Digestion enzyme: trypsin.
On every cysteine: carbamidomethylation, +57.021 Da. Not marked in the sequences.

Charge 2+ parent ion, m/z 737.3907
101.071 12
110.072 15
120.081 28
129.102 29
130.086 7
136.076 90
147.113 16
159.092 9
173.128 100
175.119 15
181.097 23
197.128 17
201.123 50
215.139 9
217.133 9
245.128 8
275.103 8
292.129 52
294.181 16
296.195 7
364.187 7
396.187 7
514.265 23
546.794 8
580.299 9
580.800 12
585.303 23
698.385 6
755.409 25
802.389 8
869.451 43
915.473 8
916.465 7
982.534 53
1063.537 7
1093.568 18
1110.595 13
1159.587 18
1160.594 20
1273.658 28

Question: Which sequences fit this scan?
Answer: TVYQLNGLAGYFK
Reliability: 99%

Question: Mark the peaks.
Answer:
mz,ion
147.113,y(1)
294.181,y(2)
514.265,y(4)
585.303,y(5)
698.385,y(6)
755.409,y(7)
869.451,y(8)
982.534,y(9)
1110.595,y(10)
1273.658,y(11)
201.123,b(2)
364.187,b(3)
129.102,y(1)-18
130.086,y(1)-17
1093.568,y(10)-17
173.128,a(2)
292.129,int(YQ)
101.071,immonium Q
120.081,immonium F
136.076,immonium Y

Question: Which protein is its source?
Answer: Mitoferrin-1 (Slc25a37, Q920G8), residues 288 to 300.

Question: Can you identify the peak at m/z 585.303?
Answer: The peak at m/z 585.303 comes from y(5), that is, the last 5 residues (AGYFK), charge 1+.

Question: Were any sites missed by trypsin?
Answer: No.

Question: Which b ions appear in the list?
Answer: b2 and b3.